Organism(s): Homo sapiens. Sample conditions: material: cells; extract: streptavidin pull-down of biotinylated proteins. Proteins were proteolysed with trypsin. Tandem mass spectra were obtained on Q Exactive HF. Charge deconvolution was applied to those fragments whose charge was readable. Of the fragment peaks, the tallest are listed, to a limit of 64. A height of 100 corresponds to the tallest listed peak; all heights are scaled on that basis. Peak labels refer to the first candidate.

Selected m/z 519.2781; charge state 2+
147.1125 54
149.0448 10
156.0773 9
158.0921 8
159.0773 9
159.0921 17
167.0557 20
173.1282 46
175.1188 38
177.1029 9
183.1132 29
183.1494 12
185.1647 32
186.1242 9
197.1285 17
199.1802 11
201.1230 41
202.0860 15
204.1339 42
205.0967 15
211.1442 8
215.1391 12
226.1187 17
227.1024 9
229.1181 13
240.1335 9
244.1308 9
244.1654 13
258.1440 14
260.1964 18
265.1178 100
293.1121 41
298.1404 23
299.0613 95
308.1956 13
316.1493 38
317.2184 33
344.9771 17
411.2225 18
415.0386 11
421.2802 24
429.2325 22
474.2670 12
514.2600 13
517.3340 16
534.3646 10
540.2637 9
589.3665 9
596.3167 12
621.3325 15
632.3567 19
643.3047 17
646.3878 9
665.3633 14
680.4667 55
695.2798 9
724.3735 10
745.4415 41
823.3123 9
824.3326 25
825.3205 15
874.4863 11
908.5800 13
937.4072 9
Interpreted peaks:
y_1 +K 147.1125
y_2 +G 204.1339
y_3 +I 317.2184
y_5 +SL 517.3340
y_6 +D 632.3567
y_7 +I 745.4415
y_8 +E 874.4863
b_2 +YE 293.1121
y_2-H2O 186.1242
y_8-NH3++ 429.2325
a_2 265.1178
int. IDS-H2O 298.1404
int. IDS 316.1493
First choice: YEIDSLIGK
Match confidence: 0.99
Elemental formula: C47H76N10O16; Calculated mass: 1036.5441 Da; Mass error: -2.3 ppm; Intensity explained: 33%; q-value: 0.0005; Residues the ladder does not order: S5-L6